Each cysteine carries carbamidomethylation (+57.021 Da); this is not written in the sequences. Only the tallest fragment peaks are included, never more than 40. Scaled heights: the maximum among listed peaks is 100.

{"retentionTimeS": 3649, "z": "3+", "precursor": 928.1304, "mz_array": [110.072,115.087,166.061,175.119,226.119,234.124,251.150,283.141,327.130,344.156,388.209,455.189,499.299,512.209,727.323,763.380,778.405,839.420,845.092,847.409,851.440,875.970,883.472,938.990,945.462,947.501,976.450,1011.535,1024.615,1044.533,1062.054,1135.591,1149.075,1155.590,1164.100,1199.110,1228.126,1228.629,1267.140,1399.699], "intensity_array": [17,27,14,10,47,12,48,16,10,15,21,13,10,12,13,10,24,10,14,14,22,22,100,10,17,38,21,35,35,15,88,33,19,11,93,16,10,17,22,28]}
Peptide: DGGPQGFTQQPLRPNLVETSCPNIR with an M+1 precursor
Reliability: fairly confident, 90%
Alternative assignments: none
Formula: C118H189N37O39S; Bond coverage: 14 of 24; Source protein: Dipeptidyl peptidase 8 (DPP8, Q6V1X1); Residues: 191-215; Organism: Homo sapiens; Neutral mass: 2781.369 Da (M+1 peak)
Annotation: 175.119 is y1, 226.119 is int(PQ), 283.141 is int(GPQ), 327.130 is b4, 455.189 is b5, 499.299 is y4, 512.209 is b6, 778.405 is y13++, 847.409 is y7, 851.440 is y22+++, 883.472 is y15++, 938.990 is y16-NH3++, 947.501 is y16++, 976.450 is y8, 1011.535 is y17++, 1062.054 is y18++, 1135.591 is y19++, 1155.590 is y20-NH3++, 1164.100 is y20++, 1228.126 is y21++, 1228.629 is y21++ iso1, 1399.699 is y12

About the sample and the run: The sample under study is from Homo sapiens. Sample details: material: kidney tissue; method: LC-MS/MS, Q Exactive HF. The digesting enzyme was trypsin. Fragmentation: HCD.